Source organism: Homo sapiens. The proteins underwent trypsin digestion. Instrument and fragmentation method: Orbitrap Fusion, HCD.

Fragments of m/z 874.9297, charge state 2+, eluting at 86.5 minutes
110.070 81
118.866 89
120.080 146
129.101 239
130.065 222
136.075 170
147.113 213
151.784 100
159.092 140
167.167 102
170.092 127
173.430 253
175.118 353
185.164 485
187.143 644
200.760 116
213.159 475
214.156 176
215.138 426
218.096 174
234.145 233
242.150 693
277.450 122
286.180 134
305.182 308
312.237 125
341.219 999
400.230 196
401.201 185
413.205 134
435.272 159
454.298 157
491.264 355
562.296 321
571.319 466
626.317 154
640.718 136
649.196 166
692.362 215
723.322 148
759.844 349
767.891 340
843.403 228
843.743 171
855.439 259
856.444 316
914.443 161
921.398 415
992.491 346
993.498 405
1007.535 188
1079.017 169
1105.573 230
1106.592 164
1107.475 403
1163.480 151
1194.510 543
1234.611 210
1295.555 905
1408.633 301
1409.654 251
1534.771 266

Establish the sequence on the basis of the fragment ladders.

The precursor sits at m/z 874.9297 with charge 2+, so the neutral mass is 1747.845 Da.

Take water plus a proton (19.018) as the start and read the y series from the C-terminus:
y1 147.113: +128.095 = K
y2 234.145: +87.032 = S
y3 305.182: +71.037 = A
y4 491.264: +186.082 = W
y5 562.296: +71.032 = A
y? 921.398: +359.102 = a stretch of undetermined residues
y? 1107.475: +186.077 = W
y? 1194.510: +87.035 = S
y? 1295.555: +101.045 = T
y? 1408.633: +113.078 = L/I
Interval from the last y ion to the full peptide (MH+): 340.22 = a stretch of undetermined residues

b ladder, read from the N-terminal end, beginning with a proton (1.007):
b2 213.159: +212.152 = possibly L/I + V (order not shown)
b3 341.219: +128.060 = Q
b4 454.298: +113.079 = L/I

The steps fix [212.152]QLTSW[359.102]AWASK, where a mass stands for residues that they leave open. Any L could be I.

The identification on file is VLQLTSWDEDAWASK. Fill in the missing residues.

- VL: calculated 212.152, observed 212.152
- DED: calculated 359.096, observed 359.102
The peptide's calculated mass is 1747.842 Da.

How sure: 0.99
Fragment assignments: 147.113 y1, 234.145 y2, 305.182 y3, 491.264 y4, 562.296 y5, 921.398 y8, 1107.475 y9, 1194.510 y10, 1295.555 y11, 1408.633 y12, 213.159 b2, 341.219 b3, 454.298 b4, 129.101 y1-H2O, 759.844 y13-H2O²⁺, 185.164 a2, 159.092 imm. W
Probable second peptide in the scan: TIADLELHYQEFIR [z=2] - 175.118 y1, 215.138 b2, 401.201 b4, 435.272 y3, 855.439 y6, 992.491 y7, 1105.573 y8